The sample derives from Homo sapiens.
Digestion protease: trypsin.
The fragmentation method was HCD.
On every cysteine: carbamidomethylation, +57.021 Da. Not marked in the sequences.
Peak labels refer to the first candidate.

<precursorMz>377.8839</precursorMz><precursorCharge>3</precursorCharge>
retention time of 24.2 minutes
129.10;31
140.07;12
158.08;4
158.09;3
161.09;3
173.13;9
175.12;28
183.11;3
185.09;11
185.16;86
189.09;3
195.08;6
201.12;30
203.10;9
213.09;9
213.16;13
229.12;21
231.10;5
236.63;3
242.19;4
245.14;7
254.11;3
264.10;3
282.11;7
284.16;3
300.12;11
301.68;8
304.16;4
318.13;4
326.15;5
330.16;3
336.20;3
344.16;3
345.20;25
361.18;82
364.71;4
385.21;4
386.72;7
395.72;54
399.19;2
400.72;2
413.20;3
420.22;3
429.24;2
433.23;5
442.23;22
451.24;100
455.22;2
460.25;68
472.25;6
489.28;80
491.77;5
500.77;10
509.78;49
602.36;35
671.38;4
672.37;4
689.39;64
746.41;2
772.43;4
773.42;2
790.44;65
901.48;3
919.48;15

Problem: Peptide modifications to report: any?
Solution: No reportable modification.

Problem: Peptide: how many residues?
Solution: Residues: 10.

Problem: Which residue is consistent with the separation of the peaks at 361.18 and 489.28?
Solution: Measured gap 128.10 versus residue mass 128.09: a match to lysine (K).

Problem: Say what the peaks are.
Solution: y1 (175.12), y2 (304.16), y3 (361.18), y4 (489.28), y4 2+ (245.14), y5 (602.36), y5 2+ (301.68), y6 (689.39), y6 2+ (345.20), y7 (790.44), y7 2+ (395.72), y8 (919.48), y8 2+ (460.25), y9 2+ (509.78), b2 (213.16), y1-NH3 (158.09), y3-NH3 (344.16), y4-NH3 (472.25), y4-NH3 2+ (236.63), y6-H2O (671.38), y6-NH3 (672.37), y6-H2O 2+ (336.20), y7-H2O (772.43), y7-NH3 (773.42), y7-H2O 2+ (386.72), y8-H2O (901.48), y8-H2O 2+ (451.24), y9-H2O 2+ (500.77), a2 (185.16), int(TS-CO) (161.09), int(SL-CO) (173.13), int(SL-H2O) (183.11), int(TS) (189.09), int(SL) (201.12), int(ET-CO) (203.10), int(ET-H2O) (213.09), int(VE) (229.12), int(ET) (231.10), int(LK) (242.19), int(ETS-H2O) (300.12), int(ETS) (318.13), int(VET) (330.16)

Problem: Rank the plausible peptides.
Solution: LVETSLKGER
Match confidence: high

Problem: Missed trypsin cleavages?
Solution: The number of missed sites is 1: after K7.

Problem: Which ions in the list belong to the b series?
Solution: b2.

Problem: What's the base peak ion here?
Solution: Identity of m/z 451.24: y8-H2O 2+ - the last 8 residues (ETSLKGER), charge 2+ after loss of water.